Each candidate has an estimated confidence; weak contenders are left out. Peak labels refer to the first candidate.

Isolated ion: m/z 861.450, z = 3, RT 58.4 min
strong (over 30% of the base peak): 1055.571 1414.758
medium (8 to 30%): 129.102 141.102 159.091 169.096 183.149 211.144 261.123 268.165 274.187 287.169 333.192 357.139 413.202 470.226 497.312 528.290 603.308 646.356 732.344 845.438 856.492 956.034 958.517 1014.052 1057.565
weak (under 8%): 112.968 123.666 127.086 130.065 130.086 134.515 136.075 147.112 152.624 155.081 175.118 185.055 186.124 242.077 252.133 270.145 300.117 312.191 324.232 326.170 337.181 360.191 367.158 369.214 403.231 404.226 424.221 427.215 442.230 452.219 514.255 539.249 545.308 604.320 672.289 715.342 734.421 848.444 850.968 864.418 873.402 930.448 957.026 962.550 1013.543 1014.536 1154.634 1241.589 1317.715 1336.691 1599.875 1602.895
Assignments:
  175.12 y1 +R
  274.19 y2 +V
  403.23 y3 +E
  603.31 y5 +AE
  732.34 y6 +E
  845.44 y7 +L
  958.52 y8 +L
  1055.57 y9 +P
  528.29 y9^2+
  1154.63 y10 +V
  1317.72 y11 +Y
  1414.76 y12 +P
  1599.88 y14 +GK
  850.97 y15^2+ +T
  956.03 y17^2+ +PI
  1013.54 y18^2+ +D
  357.14 b4
  470.23 b5 +L
  672.29 b7 +SD
  514.26 y4-18
  185.06 b2-18
  242.08 b3-18
  452.22 b5-18
  539.25 b6-18
  864.42 b9-18
  442.23 a5
  127.09 int GP-28
  155.08 int GP
  183.15 int PL-28
  186.12 int GK
  211.14 int PL
  261.12 int PY
  268.17 int GPL
  287.17 int TGK
  300.12 int SDP
  312.19 int PIT
  326.17 int DPI
  360.19 int PYV
  369.21 int PITG
  413.20 int PLSD
  427.22 int DPIT
  497.31 int PITGK
  136.08 immonium Y
  1014.05 y18^2+ iso1
Top candidate: DSGPLSDPITGKPYVPLLEAEEVR (very high)
Chemical formula: C115H184N28O39 | Monoisotopic mass: 2581.3275 Da | Matched intensity: 71% | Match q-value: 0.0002 | Order taken from the database: D1-P4, P8-I9, G11-K12, A20-E21

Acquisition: Proteins were proteolysed with trypsin. Mass spectrometer Orbitrap Fusion Lumos, fragmentation HCD.